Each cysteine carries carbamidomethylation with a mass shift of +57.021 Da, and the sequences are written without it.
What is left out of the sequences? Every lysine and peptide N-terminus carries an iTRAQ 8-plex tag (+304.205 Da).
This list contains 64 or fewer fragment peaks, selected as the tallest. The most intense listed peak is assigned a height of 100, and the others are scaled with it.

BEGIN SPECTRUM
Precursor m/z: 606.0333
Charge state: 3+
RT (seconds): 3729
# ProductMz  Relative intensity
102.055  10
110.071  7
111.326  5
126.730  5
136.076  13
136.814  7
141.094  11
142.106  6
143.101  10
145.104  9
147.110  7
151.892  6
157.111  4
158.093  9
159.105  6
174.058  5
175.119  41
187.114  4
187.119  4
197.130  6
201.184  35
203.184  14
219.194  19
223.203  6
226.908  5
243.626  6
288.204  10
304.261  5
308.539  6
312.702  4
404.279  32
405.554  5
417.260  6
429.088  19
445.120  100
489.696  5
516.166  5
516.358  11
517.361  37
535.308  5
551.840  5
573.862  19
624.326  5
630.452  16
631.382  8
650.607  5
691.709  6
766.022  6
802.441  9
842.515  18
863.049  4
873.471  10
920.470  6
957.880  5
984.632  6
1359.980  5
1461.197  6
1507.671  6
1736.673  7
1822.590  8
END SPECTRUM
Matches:
  VLILEAASGQIELR (prob. 0.99)
Chemical formula: C74[13C]7H142N21[15N]O24
Error: +0.4 ppm
Intensity explained: 27%
Bond coverage: 8 of 13
From protein: Endonuclease (Endog, A6JTV7)
Protein positions: 229-242
Residues the ladder does not order: L4-A6, S8-I11
Peaks accounted for:
- y1, 175.119
- y2, 288.204
- y3, 417.260
- y7, 802.441
- y8, 873.471
- b1, 404.279
- b2, 517.361
- b3, 630.452
- y1-H2O, 157.111
- y1-NH3, 158.093
- imm(E), 102.055

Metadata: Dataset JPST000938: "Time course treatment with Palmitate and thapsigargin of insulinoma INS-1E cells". Organism(s): Rattus rattus. Conditions of this sample: material: INS-1E insulinoma cells; strain: INS-1E. Proteolytic enzyme: trypsin. Fragmentation: HCD; instrument: LTQ Orbitrap Velos.